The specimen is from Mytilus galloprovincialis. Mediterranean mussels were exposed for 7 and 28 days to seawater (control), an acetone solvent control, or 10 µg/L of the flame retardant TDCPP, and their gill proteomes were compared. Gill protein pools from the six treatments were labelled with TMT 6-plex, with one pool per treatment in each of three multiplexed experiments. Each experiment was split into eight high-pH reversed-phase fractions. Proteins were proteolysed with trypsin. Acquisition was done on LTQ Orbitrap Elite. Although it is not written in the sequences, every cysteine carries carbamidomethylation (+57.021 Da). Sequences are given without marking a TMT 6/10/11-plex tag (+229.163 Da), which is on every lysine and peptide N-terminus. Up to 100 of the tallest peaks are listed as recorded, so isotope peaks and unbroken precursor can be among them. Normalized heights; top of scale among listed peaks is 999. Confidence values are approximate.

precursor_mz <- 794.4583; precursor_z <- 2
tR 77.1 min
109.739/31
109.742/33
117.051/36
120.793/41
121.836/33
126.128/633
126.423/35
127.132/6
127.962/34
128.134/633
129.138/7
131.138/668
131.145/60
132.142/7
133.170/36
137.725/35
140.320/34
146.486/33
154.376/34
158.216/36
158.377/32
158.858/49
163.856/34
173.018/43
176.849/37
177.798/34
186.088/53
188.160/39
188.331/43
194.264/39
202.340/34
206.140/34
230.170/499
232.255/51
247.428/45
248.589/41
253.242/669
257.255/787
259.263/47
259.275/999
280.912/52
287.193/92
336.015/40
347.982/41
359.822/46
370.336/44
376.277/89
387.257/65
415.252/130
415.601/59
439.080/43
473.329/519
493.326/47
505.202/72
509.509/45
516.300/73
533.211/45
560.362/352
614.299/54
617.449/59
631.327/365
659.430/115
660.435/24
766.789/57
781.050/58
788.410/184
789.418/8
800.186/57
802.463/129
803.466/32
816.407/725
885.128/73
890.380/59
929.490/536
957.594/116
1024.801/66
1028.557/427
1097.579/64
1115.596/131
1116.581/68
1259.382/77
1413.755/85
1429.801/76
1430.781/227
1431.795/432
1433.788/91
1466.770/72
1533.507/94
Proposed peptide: GQTDGQIVSPK, confident, 99%
Molecular formula: C63[13C]8H120N16[15N]2O22
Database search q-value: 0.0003
Neutral mass: 1586.902 Da
Peak labels:
- b6, 816.407
- reporter ion, 131.138
- reporter ion, 128.134
- reporter ion, 126.128
- b7, 929.490
- y2, 473.329
- whole tag, 230.170
- b8, 1028.557
- b4, 631.327
- y3, 560.362
- a6, 788.410
- b9, 1115.596
- b2, 415.252
- y7, 957.594
- y4, 659.430
- b1, 287.193
- y1, 376.277
- b3, 516.300
- a2, 387.257
- b9-H2O, 1097.579
- reporter ion, 131.145
- b4-NH3, 614.299
- y4 M+1, 660.435
- a6 M+1, 789.418
- reporter ion, 129.138
- reporter ion M+1, 132.142
- reporter ion, 127.132